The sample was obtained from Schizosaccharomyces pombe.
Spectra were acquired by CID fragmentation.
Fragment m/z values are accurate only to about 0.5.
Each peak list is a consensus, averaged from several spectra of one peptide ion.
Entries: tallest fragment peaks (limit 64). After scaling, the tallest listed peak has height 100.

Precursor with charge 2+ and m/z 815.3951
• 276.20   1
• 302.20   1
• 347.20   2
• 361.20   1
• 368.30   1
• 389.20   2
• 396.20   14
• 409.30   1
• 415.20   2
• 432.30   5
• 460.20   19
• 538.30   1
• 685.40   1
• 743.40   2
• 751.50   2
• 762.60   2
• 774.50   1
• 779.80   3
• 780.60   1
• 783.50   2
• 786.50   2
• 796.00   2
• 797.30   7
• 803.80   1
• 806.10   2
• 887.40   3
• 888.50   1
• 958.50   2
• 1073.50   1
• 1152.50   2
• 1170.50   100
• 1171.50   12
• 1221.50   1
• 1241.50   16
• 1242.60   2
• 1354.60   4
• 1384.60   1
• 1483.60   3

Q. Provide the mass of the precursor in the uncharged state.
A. Evaluating 2 × (m/z − 1.00728) gives 1628.776 Da.

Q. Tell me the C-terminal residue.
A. Residue: lysine (K).

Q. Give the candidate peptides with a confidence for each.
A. AGM[+15.9949]IAPDATTFEYVK
Chance of being right: 99%

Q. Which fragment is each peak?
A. y10 = 1170.50 | b5 = 460.20 | y11 = 1241.50 | y10 iso1 = 1171.50 | a5 = 432.30 | y12 = 1354.60 | y7 = 887.40 | y14^2+ = 779.80 | b14 = 1483.60 | y10-H2O = 1152.50 | y13^2+ = 751.50 | y11 iso1 = 1242.60 | b12 = 1221.50 | y7 iso1 = 888.50 | b13 = 1384.60